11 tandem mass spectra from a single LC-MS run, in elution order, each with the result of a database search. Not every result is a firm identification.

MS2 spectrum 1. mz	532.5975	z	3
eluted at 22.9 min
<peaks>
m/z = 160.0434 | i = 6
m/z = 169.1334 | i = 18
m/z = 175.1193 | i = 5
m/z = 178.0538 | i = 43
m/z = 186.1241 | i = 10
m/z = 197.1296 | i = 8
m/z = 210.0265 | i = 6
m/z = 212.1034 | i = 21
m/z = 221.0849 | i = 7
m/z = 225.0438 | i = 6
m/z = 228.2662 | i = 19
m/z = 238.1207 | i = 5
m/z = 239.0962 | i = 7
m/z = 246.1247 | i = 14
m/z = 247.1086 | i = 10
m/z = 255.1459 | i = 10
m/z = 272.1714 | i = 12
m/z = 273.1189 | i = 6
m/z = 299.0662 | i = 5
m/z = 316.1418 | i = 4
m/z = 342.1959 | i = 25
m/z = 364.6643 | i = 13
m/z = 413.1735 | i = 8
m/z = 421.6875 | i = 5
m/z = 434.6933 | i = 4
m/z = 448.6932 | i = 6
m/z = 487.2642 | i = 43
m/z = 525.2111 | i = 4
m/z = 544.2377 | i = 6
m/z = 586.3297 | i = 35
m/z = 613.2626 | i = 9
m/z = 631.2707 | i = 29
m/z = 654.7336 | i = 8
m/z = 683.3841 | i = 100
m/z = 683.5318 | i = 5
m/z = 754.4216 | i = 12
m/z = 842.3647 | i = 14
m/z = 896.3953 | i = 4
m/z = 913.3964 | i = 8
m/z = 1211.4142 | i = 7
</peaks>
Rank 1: [+57.0215]-GEKGDSPNAPVSQPR - about even or GE[+57.0215]KGDSPNAPVSQPR - less likely or GEKGD[+57.0215]SPNAPVSQPR - less likely or GEK[+57.0215]GDSPNAPVSQPR - less likely
Fragment annotation for the first candidate: PV-CO internal = 169.1334, y1 = 175.1193, KG internal = 186.1241, PV internal = 197.1296, PN internal = 212.1034, y2-NH3 = 255.1459, y2 = 272.1714, b6++ = 316.1418, y6++ = 342.1959, b7++ = 364.6643, b8-NH3++ = 413.1735, b8++ = 421.6875, b9-NH3++ = 448.6932, y4 = 487.2642, b5 = 544.2377, y5 = 586.3297, b6-H2O = 613.2626, b6 = 631.2707, y6 = 683.3841, y7 = 754.4216, b8 = 842.3647, b9 = 913.3964

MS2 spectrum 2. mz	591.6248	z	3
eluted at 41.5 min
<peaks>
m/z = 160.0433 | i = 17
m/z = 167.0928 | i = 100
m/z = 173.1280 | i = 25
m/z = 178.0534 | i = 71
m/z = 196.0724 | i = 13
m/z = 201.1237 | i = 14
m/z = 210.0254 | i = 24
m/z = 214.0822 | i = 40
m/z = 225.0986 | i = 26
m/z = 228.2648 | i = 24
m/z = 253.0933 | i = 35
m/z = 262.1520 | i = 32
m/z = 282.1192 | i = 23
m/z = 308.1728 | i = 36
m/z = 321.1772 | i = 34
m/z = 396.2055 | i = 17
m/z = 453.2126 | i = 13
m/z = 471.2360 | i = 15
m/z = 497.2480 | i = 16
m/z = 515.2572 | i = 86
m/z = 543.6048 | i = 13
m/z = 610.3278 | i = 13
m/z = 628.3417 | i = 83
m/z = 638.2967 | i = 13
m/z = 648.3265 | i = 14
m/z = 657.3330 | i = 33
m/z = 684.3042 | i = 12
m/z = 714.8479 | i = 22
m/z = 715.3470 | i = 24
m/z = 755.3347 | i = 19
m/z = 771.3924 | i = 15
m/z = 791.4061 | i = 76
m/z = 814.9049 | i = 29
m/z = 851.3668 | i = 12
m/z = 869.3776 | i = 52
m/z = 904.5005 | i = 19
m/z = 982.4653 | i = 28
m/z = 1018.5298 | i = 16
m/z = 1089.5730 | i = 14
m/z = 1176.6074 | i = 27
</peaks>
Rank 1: GSSLDHSANLYLH[+57.0215]SSK - highly likely
Modifications: carbamidomethylation on H13 | Formula: C75H117N23O27 | Mass error: +2.1 ppm | Bond coverage: 12 of 15
Fragment annotation: SL-CO internal = 173.1280, SL internal = 201.1237, b3-H2O = 214.0822, HS internal = 225.0986, DH internal = 253.0933, H[+57.0215]S internal = 282.1192, LH[+57.0215] internal = 308.1728, y3 = 321.1772, y6++ = 396.2055, SLDH internal = 453.2126, YLH[+57.0215] internal = 471.2360, y4-H2O = 497.2480, y4 = 515.2572, y14+++ = 543.6048, y5-H2O = 610.3278, y5 = 628.3417, y11-H2O++ = 648.3265, y11++ = 657.3330, b7 = 684.3042, y12++ = 714.8479, y12++ 13C = 715.3470, b8 = 755.3347, y13++ = 771.3924, y6 = 791.4061, y14++ = 814.9049, b9-H2O = 851.3668, b9 = 869.3776, y7 = 904.5005, b10 = 982.4653, y8 = 1018.5298, y9 = 1089.5730, y10 = 1176.6074

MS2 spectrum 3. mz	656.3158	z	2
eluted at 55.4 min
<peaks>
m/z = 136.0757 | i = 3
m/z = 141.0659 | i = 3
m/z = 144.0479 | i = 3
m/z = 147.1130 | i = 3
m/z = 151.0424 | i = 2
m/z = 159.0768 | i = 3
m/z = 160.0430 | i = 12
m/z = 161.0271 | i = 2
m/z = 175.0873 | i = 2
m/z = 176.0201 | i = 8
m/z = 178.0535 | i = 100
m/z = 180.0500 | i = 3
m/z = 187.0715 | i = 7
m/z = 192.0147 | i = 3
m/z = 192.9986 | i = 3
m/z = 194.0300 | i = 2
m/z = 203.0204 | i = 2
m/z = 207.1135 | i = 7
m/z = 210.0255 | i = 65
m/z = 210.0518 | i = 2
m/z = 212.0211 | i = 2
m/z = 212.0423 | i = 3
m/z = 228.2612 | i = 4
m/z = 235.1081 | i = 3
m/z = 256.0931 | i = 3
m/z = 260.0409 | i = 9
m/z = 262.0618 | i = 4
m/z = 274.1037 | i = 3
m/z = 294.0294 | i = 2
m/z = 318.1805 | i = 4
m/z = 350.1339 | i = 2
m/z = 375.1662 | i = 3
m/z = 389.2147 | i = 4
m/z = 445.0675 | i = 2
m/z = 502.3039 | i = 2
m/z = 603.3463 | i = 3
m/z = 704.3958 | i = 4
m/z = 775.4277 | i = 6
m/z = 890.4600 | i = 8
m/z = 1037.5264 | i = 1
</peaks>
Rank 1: ADSFDATTLAGNK via the M+1 peak - almost certain
Modifications: none | Formula: C55H87N15O22 | Bond coverage: 10 of 12
Fragment annotation: y1 = 147.1130, a2 = 159.0768, b2 = 187.0715, b3-H2O = 256.0931, b3 = 274.1037, y3 = 318.1805, y4 = 389.2147, y5 = 502.3039, y6 = 603.3463, y7 = 704.3958, y8 = 775.4277, y9 = 890.4600, y10 = 1037.5264

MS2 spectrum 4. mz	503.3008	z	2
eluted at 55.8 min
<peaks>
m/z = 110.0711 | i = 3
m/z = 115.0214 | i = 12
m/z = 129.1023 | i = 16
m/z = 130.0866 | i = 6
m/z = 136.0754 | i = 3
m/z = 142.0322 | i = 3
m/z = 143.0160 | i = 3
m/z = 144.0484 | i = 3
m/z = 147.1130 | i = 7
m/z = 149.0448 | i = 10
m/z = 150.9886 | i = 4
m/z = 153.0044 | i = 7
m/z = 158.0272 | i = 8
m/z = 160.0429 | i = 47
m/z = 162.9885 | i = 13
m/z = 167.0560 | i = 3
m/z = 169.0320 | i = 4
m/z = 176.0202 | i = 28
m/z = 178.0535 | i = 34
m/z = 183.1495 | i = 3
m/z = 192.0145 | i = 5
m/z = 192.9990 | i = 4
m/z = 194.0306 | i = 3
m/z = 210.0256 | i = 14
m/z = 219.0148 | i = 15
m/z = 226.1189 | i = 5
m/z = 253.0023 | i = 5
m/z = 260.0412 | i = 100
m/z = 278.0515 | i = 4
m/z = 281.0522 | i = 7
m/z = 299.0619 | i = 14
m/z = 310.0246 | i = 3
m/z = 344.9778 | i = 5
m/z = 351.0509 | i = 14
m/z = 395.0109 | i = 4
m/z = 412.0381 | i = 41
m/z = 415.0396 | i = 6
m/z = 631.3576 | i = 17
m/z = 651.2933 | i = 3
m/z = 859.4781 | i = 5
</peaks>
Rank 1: RIVFDLNK via the M+1 peak - about even
Fragment annotation: y1-H2O = 129.1023, y1-NH3 = 130.0866, y1 = 147.1130, b5 = 631.3576

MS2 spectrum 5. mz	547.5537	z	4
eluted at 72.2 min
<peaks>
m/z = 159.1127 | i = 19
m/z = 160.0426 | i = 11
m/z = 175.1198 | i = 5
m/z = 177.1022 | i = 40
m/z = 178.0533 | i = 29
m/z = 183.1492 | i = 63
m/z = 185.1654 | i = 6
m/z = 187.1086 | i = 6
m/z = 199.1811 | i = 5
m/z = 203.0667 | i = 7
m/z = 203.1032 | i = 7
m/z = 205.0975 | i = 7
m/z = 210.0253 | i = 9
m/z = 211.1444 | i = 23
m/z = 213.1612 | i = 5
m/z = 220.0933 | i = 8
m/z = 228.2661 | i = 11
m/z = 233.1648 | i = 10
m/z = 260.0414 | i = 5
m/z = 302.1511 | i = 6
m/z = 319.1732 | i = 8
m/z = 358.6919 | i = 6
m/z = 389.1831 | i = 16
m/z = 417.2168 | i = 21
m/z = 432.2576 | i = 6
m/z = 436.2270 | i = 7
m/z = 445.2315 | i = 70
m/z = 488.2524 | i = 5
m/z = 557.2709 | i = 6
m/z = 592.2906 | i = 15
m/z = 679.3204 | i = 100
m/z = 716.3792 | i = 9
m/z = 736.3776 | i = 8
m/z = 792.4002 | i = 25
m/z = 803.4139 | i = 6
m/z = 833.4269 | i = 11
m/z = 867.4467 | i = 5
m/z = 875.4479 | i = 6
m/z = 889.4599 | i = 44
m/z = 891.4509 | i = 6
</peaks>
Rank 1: no confident match

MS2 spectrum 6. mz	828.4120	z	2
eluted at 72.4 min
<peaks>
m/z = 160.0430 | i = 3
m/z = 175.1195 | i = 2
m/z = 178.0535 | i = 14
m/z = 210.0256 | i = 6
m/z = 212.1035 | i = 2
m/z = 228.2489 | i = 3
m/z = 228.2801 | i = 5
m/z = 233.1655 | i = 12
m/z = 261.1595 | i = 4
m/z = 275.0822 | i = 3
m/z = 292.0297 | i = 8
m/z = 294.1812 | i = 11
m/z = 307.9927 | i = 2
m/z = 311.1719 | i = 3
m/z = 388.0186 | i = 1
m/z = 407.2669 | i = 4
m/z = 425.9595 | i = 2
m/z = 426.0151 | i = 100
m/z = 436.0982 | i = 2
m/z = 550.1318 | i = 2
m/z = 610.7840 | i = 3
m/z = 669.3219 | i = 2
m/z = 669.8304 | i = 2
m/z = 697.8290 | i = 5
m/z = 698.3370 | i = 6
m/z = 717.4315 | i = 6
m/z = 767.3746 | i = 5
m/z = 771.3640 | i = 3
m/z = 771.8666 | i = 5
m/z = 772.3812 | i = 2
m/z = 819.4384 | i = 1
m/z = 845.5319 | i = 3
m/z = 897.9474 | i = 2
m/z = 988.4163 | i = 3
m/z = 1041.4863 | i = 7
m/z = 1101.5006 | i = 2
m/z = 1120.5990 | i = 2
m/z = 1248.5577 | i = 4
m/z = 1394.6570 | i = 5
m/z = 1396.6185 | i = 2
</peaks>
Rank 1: LFGGC[+57.0215]C[+57.0215]DKPNVLFK via the M+1 peak - almost certain
Modifications: carbamidomethylation on C5 and carbamidomethylation on C6 | Formula: C74H115N19O20S2 | Bond coverage: 8 of 13
Fragment annotation: a2 = 233.1655, b2 = 261.1595, GGC[+57.0215] internal = 275.0822, y2 = 294.1812, PNV internal = 311.1719, y3 = 407.2669, C[+57.0215]C[+57.0215]D internal = 436.0982, y11++ = 669.3219, y12++ = 697.8290, y12++ 13C = 698.3370, y6 = 717.4315, y13++ = 771.3640, y13++ 13C = 771.8666, y7 = 845.5319, y9 = 1120.5990, b11 = 1248.5577, y12 = 1394.6570

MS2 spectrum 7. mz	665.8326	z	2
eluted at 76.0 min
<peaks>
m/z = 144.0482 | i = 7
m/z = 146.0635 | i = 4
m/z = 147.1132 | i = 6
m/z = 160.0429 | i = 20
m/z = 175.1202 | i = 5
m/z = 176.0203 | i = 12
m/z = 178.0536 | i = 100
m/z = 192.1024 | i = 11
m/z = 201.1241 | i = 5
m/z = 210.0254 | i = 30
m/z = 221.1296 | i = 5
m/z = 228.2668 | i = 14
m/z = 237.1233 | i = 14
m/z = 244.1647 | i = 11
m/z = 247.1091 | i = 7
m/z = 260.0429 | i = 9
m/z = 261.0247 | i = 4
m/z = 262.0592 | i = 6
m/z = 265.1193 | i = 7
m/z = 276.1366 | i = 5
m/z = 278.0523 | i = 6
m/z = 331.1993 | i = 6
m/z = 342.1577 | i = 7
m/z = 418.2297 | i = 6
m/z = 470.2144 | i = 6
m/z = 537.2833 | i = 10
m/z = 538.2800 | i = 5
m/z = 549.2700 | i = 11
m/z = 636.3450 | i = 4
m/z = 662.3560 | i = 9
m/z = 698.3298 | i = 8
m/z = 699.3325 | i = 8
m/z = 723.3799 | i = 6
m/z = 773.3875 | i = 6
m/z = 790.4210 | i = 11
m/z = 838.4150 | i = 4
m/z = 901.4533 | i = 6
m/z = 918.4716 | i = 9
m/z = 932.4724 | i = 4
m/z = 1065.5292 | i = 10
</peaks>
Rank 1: YTFQQIMSSPK via the M+1 peak - almost certain
Modifications: none | Formula: C60H92N14O18S | Bond coverage: 9 of 10
Fragment annotation: y1 = 147.1132, a2 = 237.1233, y2 = 244.1647, b2-H2O = 247.1091, b2 = 265.1193, y3 = 331.1993, y4 = 418.2297, y5 = 549.2700, y6 = 662.3560, y7-NH3 = 773.3875, y7 = 790.4210, y8-NH3 = 901.4533, y8 = 918.4716, y9 = 1065.5292

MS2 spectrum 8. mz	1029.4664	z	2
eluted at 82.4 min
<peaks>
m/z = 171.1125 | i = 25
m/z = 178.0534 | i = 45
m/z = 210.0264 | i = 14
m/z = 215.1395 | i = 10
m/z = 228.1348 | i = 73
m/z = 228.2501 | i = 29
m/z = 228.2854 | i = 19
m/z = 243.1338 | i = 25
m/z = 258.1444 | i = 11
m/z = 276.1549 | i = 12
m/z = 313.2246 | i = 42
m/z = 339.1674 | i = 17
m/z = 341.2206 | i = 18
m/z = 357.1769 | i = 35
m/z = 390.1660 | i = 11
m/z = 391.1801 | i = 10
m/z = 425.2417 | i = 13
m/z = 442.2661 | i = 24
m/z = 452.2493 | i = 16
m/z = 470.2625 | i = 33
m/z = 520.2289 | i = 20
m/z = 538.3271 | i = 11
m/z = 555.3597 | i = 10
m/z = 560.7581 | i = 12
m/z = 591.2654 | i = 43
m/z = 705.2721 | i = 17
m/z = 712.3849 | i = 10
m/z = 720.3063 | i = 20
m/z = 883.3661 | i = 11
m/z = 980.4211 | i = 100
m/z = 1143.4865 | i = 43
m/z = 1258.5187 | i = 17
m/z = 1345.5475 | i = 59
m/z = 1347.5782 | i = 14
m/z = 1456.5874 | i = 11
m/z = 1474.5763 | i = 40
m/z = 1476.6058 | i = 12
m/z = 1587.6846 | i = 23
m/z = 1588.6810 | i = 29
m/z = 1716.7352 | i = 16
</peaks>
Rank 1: LGGLELESDYPYEAEDEK via the M+1 peak - almost certain
Modifications: none | Formula: C90H133N19O36 | Bond coverage: 15 of 17
Fragment annotation: b2 = 171.1125, LE-CO internal = 215.1395, b3 = 228.1348, LE internal = 243.1338, y2-H2O = 258.1444, y2 = 276.1549, a4 = 313.2246, b4 = 341.2206, GGLE internal = 357.1769, PYE internal = 390.1660, y3 = 391.1801, a5 = 442.2661, b5-H2O = 452.2493, b5 = 470.2625, y4 = 520.2289, y5 = 591.2654, PYEAED internal = 705.2721, b7 = 712.3849, y6 = 720.3063, y7 = 883.3661, y8 = 980.4211, y9 = 1143.4865, y10 = 1258.5187, y11 = 1345.5475, y12-H2O = 1456.5874, y12 = 1474.5763, y13 = 1587.6846, y13 13C = 1588.6810, y14 = 1716.7352

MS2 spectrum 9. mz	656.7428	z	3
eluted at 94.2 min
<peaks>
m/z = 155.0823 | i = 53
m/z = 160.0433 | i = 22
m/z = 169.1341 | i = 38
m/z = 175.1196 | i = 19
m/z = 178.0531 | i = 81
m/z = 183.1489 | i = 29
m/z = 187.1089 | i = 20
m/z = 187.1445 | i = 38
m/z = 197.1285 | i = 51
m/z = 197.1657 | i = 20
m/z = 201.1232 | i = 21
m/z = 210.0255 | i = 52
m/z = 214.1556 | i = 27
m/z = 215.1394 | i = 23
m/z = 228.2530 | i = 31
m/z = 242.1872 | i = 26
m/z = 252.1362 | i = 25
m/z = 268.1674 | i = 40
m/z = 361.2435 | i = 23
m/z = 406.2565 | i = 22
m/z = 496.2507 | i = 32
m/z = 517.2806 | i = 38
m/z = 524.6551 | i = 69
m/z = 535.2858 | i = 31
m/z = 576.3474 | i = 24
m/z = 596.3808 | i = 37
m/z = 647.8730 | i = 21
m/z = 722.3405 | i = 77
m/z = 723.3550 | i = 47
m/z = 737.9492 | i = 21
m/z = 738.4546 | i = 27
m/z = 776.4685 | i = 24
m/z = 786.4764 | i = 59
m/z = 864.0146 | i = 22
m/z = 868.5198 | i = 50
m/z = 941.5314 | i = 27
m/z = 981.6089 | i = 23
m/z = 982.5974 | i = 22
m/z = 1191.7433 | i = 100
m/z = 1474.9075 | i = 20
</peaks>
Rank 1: KLPGPPSVPILGHSLITLK via the M+1 peak - highly likely
Modifications: none | Formula: C93H159N23O23 | Bond coverage: 8 of 18
Fragment annotation: b2 = 242.1872, PGP internal = 252.1362, LPG internal = 268.1674, y3 = 361.2435, y7++ = 406.2565, PGPPSV internal = 535.2858, y11++ = 596.3808, y14++ = 737.9492, b15-H2O++ = 738.4546, b8 = 776.4685, y15++ = 786.4764, y8 = 868.5198, y9 = 981.6089, y11 = 1191.7433, y14 = 1474.9075

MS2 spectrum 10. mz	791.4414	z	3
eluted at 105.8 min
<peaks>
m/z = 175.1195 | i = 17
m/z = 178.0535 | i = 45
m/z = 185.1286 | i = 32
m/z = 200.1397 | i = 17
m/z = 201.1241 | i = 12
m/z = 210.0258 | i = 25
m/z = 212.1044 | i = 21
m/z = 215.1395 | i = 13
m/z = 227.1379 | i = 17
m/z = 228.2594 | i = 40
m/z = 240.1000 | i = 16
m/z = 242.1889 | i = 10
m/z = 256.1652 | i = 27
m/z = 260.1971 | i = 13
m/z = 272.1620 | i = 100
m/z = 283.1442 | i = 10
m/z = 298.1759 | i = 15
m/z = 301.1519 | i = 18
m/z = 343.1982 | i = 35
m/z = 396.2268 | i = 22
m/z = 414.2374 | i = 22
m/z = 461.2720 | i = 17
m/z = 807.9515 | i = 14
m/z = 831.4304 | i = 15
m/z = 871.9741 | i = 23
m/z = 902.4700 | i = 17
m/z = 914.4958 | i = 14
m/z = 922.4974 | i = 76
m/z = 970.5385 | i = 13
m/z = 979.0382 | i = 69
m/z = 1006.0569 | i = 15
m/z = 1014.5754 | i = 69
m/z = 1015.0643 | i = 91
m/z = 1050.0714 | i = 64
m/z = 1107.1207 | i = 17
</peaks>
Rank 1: SALAALTESLRLELAQNQSNIK via the M+2 peak - highly likely
Modifications: none | Formula: C101H176N30O35 | Bond coverage: 9 of 21
Fragment annotation: AL internal = 185.1286, SL internal = 201.1241, LT internal = 215.1395, y2-H2O = 242.1889, ALA internal = 256.1652, y2 = 260.1971, b3 = 272.1620, b4 = 343.1982, b5-H2O = 396.2268, b5 = 414.2374, y4 = 461.2720, y7 = 831.4304, y15++ = 871.9741, y8 = 902.4700, y16++ = 922.4974, y17++ = 979.0382, y19++ = 1050.0714

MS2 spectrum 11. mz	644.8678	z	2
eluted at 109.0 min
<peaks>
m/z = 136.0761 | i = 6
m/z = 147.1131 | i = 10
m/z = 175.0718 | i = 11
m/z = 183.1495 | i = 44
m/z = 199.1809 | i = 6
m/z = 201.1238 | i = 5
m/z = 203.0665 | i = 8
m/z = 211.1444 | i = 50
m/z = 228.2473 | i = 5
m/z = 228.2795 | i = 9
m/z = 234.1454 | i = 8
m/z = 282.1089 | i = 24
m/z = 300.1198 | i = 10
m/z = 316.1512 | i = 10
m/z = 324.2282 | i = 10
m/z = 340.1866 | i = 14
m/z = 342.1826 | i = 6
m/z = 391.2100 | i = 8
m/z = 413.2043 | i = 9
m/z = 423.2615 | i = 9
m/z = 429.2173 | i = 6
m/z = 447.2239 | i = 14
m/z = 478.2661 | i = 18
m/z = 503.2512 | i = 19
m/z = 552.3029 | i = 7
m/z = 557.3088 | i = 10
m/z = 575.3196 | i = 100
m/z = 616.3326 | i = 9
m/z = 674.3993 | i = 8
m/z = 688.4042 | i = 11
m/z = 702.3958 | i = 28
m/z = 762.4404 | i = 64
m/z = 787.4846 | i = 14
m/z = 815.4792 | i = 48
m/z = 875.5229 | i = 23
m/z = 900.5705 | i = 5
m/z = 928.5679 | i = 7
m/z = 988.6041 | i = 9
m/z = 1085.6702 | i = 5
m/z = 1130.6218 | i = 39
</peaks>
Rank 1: DSPLLPLEYLK via the M+1 peak - almost certain
Modifications: none | Formula: C61H98N12O18 | Bond coverage: 7 of 10
Fragment annotation: imm. Y = 136.0761, y1 = 147.1131, a2 = 175.0718, b2 = 203.0665, b3-H2O = 282.1089, b3 = 300.1198, PLL internal = 324.2282, PLE internal = 340.1866, b4 = 413.2043, y3 = 423.2615, PLEY internal = 503.2512, y4 = 552.3029, PLEYL internal = 616.3326, y6 = 762.4404, y7 = 875.5229, y8 = 988.6041, y9 = 1085.6702

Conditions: The sample derives from Temnothorax nylanderi. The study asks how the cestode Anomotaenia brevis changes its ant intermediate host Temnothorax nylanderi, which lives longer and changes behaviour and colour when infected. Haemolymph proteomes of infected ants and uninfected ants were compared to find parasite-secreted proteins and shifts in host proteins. The protein sample was treated with trypsin for digestion. Setup: Q Exactive HF, HCD.